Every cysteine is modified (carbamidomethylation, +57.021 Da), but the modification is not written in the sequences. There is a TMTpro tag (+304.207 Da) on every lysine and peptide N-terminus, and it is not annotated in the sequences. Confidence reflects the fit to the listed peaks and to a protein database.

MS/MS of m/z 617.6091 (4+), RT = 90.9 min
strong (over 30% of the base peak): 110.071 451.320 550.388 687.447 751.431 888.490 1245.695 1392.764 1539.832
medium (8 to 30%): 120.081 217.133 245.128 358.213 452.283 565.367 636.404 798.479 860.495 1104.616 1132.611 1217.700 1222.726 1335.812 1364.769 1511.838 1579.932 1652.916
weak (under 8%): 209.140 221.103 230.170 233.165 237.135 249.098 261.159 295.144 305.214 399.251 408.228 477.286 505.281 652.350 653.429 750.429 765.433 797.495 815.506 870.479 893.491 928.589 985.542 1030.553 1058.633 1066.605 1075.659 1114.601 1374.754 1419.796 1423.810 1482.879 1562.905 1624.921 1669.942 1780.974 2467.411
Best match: FLADHPFLFFIQHVK (firm)
Modified residues: only the fixed ones | Theoretical neutral mass: 2466.4073 Da | Mass error: -0.0 ppm | Matched intensity: 95% | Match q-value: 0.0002 | From protein: Serpin B6 (Serpinb6a, A0ABK0LM84) | Position in protein: 416-430 | Species: Rattus norvegicus | Measured neutral mass: 2466.407 Da
Interpreted peaks: 110.071 -> imm. H | 120.081 -> imm. F | 209.140 -> internal HV-28 | 217.133 -> internal PF-28 | 233.165 -> internal FL-28 | 237.135 -> internal HV | 245.128 -> internal PF | 261.159 -> internal FL | 295.144 -> internal FF | 305.214 -> cleaved tag | 358.213 -> internal PFL | 408.228 -> internal FLF | 451.320 -> y1 | 452.283 -> b1 | 505.281 -> internal PFLF | 550.388 -> y2 | 565.367 -> b2 | 636.404 -> b3 | 652.350 -> internal PFLFF | 687.447 -> y3 | 751.431 -> b4 | 765.433 -> internal PFLFFI | 797.495 -> y4-18 | 798.479 -> y4-17 | 815.506 -> y4 | 860.495 -> a5 | 870.479 -> b5-18 | 888.490 -> b5 | 928.589 -> y5 | 985.542 -> b6 | 1058.633 -> y6-17 | 1075.659 -> y6 | 1104.616 -> a7 | 1114.601 -> b7-18 | 1132.611 -> b7 | 1217.700 -> a8 | 1222.726 -> y7 | 1245.695 -> b8 | 1335.812 -> y8 | 1364.769 -> a9 | 1374.754 -> b9-18 | 1392.764 -> b9 | 1482.879 -> y9 | 1511.838 -> a10 | 1539.832 -> b10 | 1562.905 -> y10-17 | 1579.932 -> y10 | 1624.921 -> a11 | 1652.916 -> b11 | 1780.974 -> b12 | 2467.411 -> precursor

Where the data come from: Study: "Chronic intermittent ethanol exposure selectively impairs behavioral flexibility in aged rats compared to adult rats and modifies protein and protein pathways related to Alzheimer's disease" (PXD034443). Biological source: Rattus norvegicus. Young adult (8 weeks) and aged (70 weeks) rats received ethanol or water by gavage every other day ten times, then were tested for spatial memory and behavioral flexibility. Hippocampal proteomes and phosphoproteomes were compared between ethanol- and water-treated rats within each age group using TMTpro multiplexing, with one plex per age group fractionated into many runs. Experimental condition: material: hippocampus; time: aged (70 weeks old at start); tmt mix: ethanol gavage and water gavage rats; fraction: 4. Proteolysis: trypsin. The instrument in this experiment was Q Exactive HF.